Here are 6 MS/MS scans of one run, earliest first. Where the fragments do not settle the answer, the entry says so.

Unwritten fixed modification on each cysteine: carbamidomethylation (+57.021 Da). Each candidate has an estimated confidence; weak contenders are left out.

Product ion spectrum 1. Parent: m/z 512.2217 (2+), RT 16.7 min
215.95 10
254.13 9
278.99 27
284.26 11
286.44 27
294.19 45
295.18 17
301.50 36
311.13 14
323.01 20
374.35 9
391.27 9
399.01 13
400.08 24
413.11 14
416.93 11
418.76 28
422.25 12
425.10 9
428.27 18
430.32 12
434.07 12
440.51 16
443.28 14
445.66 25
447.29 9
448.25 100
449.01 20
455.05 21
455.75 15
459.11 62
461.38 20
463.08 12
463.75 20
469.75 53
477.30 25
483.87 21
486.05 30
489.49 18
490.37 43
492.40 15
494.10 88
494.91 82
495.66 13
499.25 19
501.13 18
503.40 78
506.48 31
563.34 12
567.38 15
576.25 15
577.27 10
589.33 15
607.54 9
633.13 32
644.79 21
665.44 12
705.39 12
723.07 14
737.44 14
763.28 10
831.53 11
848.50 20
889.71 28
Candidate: GADGM(ox)AGM(ox)PGK - 0.98
Monoisotopic mass: 1022.4161 Da | Precursor error: +12.4 ppm | Observed mass: 1022.429 Da
Peak identities: y3 +PGK = 301.50; b5-H2O or y4-H2O = 430.32; y4 or b5 = 448.25; b7 or y6 = 576.25; p-H2O++ = 503.40

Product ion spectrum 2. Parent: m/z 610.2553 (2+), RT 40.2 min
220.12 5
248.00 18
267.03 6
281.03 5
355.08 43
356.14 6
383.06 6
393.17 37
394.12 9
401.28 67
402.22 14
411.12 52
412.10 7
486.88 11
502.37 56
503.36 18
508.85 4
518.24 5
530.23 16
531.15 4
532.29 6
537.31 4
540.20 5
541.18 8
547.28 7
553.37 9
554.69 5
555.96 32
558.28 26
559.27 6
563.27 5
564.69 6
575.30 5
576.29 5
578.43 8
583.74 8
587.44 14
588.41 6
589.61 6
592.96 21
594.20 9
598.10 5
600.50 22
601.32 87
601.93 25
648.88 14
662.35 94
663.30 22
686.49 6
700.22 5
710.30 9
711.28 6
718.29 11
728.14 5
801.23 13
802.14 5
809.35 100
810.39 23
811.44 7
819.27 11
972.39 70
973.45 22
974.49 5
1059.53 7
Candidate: CSYFCTPER - 0.99
Monoisotopic mass: 1218.4798 Da | Precursor error: +13.3 ppm | Observed mass: 1218.496 Da
Peak identities: y3 +PER = 401.28; y4 +T = 502.37; y5 +C = 662.35; y6 +F = 809.35; y7 +Y = 972.39; y7++ = 486.88; y8 +S = 1059.53; b2 +CS = 248.00; b3 +Y = 411.12; b4 +F = 558.28; b5 +C = 718.29; b6 +T = 819.27; b3-H2O = 393.17; b4-H2O = 540.20; b5-H2O = 700.22; b6-H2O = 801.23; a2 = 220.12; y8++ or a4 = 530.23; p-H2O++ = 601.32; b3-H2O isotope = 394.12; y3 isotope = 402.22; b3 isotope = 412.10; y4 isotope = 503.36; b4 isotope = 559.27; y5 isotope = 663.30; b6-H2O isotope = 802.14; y6 isotope = 810.39; y7 isotope = 973.45

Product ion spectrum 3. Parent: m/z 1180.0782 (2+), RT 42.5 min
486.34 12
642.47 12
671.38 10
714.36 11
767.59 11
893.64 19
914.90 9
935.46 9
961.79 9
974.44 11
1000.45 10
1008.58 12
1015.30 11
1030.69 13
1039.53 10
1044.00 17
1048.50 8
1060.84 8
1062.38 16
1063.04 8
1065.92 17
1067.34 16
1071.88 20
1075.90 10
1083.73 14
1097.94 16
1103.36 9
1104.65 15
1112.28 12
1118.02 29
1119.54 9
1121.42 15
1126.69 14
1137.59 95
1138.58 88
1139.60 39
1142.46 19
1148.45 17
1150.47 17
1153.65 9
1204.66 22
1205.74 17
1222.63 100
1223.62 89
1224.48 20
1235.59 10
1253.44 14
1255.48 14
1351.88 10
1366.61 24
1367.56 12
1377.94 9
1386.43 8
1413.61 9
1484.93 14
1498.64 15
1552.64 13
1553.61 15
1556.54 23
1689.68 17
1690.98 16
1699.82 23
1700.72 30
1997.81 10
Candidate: LSEAIRHWNDYANESGQNVR - 0.45 or LSEALRHWNDYANESGQNVR - 0.45
Observed mass: 2358.142 Da
Peak identities for the first candidate: y9 = 974.44; y10 +Y = 1137.59; y12 +ND = 1366.61; y13 +W = 1552.64; y14 +H = 1689.68; b10 = 1222.63; b14 = 1699.82; y10-H2O = 1119.54; y11-NH3 = 1235.59; b10-H2O = 1204.66; a5 = 486.34; a6 = 642.47; b10-H2O isotope = 1205.74; b10 isotope = 1223.62; y12 isotope = 1367.56; b14 isotope = 1700.72

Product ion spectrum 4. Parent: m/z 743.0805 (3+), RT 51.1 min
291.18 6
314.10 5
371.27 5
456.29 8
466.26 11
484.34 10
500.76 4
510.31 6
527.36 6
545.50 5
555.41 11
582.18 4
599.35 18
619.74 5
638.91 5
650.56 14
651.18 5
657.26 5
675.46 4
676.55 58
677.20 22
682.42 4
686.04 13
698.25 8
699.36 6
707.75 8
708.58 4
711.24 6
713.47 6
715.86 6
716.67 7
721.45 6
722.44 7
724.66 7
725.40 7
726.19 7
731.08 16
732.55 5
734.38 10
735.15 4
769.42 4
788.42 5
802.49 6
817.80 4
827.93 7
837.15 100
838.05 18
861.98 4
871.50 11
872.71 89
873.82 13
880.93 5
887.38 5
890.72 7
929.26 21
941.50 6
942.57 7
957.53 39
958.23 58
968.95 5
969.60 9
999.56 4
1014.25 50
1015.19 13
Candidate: AELGLAPSTLFKKPEAPADSGK - 0.90
Monoisotopic mass: 2226.1896 Da | Precursor error: +13.5 ppm | Observed mass: 2226.220 Da
Peak identities: y3 +SGK = 291.18; y9 = 871.50; y10 +K = 999.56; y16++ = 837.15; y17++ +A = 872.71; y18++ +L = 929.26; y19++ +G = 957.53; y20++ +L = 1014.25; y20+++ = 676.55; b3 +AEL = 314.10; b4 +G = 371.27; b5 +L = 484.34; b6 +A = 555.41; b5-H2O = 466.26; b8-H2O = 721.45; a5 = 456.29

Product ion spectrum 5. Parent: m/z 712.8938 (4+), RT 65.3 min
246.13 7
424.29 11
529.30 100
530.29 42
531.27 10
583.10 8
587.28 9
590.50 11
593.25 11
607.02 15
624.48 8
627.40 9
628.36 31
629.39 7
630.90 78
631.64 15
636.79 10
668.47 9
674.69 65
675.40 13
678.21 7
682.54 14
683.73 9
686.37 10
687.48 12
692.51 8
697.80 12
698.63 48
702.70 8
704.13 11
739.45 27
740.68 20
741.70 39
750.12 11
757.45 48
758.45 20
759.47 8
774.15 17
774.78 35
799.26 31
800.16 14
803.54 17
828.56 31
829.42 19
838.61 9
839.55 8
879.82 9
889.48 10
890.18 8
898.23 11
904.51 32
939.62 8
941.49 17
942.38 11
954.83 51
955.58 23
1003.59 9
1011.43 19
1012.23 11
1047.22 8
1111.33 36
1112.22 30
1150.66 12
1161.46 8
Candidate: VIAGGRPHALGGSFFEPTILAEVPADAR - 0.90
Monoisotopic mass: 2847.5032 Da | Precursor error: +15.1 ppm | Observed mass: 2847.546 Da
Peak identities: y2 +AR = 246.13; y5 +PAD = 529.30; y6 +V = 628.36; y7 +E = 757.45; y8 +A = 828.56; y9 +L = 941.49; y26+++ = 879.82; b13++ = 587.28; b16++ +FFE = 799.26; b18++ +PT = 898.23; b19++ +I = 954.83; b20+++ +L = 674.69; b22++ +AE = 1111.33; y15++ or b17-H2O++ = 838.61; y5 isotope = 530.29; y6 isotope = 629.39; y7 isotope = 758.45; y8 isotope = 829.42; y9 isotope = 942.38

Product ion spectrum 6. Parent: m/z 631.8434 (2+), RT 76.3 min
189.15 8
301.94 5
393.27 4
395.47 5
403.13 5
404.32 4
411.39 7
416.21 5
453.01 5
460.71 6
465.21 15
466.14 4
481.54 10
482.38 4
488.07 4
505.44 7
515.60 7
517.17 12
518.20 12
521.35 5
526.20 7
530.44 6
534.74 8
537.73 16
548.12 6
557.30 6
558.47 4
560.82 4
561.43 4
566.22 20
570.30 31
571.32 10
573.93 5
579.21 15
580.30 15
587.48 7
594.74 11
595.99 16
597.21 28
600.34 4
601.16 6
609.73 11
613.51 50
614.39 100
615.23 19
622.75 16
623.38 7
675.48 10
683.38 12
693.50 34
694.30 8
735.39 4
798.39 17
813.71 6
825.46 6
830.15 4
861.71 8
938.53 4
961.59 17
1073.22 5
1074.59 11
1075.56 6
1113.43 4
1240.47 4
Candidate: QAAEGILDYLGL - 0.85
Monoisotopic mass: 1261.6554 Da | Precursor error: +13.3 ppm | Observed mass: 1261.672 Da
Peak identities: y2 +GL = 189.15; y4 +YL = 465.21; y5 +D = 580.30; y6 +L = 693.50; b6 = 570.30; b7 +L = 683.38; b8 +D = 798.39; b9 +Y = 961.59; b10 +L = 1074.59; p-H2O++ = 622.75; y4 isotope = 466.14; b6 isotope = 571.32; y6 isotope = 694.30; b10 isotope = 1075.56

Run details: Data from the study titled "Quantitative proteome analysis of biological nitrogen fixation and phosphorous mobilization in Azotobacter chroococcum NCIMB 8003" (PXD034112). Sample conditions: organism: Azotobacter chroococcum; strain: NCIMB 8003; material: cells. Protease used: trypsin. Mass spectrometer Orbitrap Fusion, fragmentation CID. Fragment masses are of low resolution, good to about 0.5 m/z.